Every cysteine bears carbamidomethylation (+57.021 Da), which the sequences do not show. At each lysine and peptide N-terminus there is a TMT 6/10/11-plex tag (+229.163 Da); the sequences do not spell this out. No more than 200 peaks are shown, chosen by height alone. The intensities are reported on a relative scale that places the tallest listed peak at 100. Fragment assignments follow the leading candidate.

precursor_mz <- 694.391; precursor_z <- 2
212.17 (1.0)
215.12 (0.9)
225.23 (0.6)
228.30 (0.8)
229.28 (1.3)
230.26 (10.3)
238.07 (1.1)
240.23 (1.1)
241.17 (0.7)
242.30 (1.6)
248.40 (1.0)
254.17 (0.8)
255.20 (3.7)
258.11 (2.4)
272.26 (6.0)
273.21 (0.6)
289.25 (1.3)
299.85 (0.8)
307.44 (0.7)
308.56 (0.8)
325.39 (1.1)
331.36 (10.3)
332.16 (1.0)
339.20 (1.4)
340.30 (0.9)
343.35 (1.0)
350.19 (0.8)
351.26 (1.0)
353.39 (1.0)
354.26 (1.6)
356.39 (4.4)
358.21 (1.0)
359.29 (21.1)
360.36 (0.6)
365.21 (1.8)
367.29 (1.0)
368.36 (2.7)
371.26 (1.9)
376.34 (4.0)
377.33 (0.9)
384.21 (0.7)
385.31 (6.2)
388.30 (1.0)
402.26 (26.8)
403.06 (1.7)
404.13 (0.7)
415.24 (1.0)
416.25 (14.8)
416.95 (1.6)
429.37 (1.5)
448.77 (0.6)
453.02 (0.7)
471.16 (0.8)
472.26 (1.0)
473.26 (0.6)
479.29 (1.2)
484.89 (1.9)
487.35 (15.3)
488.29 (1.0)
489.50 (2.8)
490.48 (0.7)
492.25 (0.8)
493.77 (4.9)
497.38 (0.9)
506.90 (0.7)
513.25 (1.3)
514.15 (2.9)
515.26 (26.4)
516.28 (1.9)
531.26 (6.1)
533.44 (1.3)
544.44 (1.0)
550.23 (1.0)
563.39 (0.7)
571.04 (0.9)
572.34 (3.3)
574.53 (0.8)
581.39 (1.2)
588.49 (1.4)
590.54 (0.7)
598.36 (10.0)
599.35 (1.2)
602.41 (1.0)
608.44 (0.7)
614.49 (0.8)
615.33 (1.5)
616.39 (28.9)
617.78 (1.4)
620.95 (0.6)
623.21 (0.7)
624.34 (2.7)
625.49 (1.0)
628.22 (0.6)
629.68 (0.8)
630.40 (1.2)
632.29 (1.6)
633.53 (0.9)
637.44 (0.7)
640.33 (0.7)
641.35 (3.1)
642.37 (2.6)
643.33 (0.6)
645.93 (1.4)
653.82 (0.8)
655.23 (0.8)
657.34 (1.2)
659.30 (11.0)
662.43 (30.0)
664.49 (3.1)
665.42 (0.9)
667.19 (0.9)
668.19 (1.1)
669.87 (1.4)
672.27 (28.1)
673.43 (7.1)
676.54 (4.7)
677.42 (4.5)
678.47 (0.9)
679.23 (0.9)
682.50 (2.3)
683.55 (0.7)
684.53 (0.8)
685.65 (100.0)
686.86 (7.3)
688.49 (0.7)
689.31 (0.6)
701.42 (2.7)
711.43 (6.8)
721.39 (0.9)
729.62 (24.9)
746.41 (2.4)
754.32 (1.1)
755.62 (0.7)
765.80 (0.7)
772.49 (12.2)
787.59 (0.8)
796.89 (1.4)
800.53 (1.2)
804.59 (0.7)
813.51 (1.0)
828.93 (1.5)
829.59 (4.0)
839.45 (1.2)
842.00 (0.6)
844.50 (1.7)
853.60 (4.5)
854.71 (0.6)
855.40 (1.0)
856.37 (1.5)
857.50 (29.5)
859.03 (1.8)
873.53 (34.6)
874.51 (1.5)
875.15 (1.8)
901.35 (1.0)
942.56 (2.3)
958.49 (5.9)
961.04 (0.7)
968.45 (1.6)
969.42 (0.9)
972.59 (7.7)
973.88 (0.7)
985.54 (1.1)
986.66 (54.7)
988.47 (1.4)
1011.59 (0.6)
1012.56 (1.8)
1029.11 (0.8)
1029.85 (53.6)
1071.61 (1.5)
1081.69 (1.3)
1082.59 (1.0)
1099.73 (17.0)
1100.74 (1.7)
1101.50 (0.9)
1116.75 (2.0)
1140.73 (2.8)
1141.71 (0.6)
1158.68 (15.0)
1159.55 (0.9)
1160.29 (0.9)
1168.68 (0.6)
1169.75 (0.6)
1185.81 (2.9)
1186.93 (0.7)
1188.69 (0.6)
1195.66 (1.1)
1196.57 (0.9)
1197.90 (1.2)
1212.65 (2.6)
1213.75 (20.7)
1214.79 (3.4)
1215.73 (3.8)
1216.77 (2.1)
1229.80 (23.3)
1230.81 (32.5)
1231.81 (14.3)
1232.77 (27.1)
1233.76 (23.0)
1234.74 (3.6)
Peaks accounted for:
y(3)	402.26
y(4)	531.26
y(5)	659.30
y(6)	772.49
y(7)	873.53
y(8)	972.59
y(9)	1029.85
b(1)	359.29
b(2)	416.25
b(3)	515.26
b(4)	616.39
b(5)	729.62
b(6)	857.50
b(7)	986.66
b(8)	1099.73
b(9)	1213.75
y(2)-NH3	272.26
y(3)-NH3	385.31
y(5)-H2O	641.35
b(4)-H2O	598.36
b(5)-H2O	711.43
a(1)	331.36
a(3)	487.35
a(6)	829.59
a(9)	1185.81
precursor-H2O^2	685.65
b(1) isotope	360.36
y(3) isotope	403.06
b(3) isotope	516.28
b(4)-H2O isotope	599.35
y(7) isotope	874.51
b(8) isotope	1100.74
b(9) isotope	1214.79
Sequence: EGVTLQELNR (0.99)
PTMs: only the fixed ones | Theoretical neutral mass: 1386.7670 Da | Share of listed intensity explained: 57% | Bonds covered: 9 of 9 | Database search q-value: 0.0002 | Observed mass: 1386.767 Da

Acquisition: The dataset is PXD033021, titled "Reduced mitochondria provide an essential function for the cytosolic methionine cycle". Species of origin: Paratrimastix pyriformis. Experimental condition: material: cells; tmt channels: differential centrifugation subcellular fractions (LOPIT). For digestion, trypsin was used. Fragmentation: CID; instrument: Orbitrap Fusion. Fragment tolerance: 0.5 m/z.